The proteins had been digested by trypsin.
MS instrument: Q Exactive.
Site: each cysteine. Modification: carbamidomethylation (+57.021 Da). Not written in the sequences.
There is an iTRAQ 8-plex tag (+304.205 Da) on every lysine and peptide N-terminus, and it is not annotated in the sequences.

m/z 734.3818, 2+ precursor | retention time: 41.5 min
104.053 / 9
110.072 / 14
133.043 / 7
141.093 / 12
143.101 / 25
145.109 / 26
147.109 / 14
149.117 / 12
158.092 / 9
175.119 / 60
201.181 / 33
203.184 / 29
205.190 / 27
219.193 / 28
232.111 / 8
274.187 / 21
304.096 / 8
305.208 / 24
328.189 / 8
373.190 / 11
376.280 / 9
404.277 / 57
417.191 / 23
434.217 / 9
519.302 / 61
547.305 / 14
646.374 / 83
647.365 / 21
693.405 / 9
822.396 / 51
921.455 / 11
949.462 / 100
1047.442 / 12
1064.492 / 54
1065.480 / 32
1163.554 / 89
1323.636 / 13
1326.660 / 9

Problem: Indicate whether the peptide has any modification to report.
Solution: None.

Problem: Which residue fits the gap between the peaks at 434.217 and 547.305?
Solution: Subtraction gives 113.088, which matches the residue mass of leucine or isoleucine (L/I) (113.084).

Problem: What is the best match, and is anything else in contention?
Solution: VDGMDVLCVR - 99%

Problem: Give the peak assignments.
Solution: 949.46 = y(8) | 646.37 = y(5) | 519.30 = b(2) | 175.12 = y(1) | 404.28 = b(1) | 1064.49 = y(9) | 822.40 = b(5) | 417.19 = y(3)-17 | 274.19 = y(2) | 547.31 = y(4) | 1047.44 = y(9)-17 | 373.19 = internal VLC | 921.46 = b(6) | 104.05 = immonium M | 158.09 = y(1)-17 | 434.22 = y(3) | 376.28 = a(1) | 304.10 = internal DGM | 328.19 = internal DVL | 133.04 = immonium C(cam)

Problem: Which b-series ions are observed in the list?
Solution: b1, b2, b5 and b6.

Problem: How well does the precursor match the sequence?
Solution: Calculated m/z 734.3837 implies an error of -2.6 ppm.

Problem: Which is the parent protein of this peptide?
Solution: Pyruvate dehydrogenase E1 component subunit alpha (PDHA1, A0A142G5I5), residues 257 to 266.

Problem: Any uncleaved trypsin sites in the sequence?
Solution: No.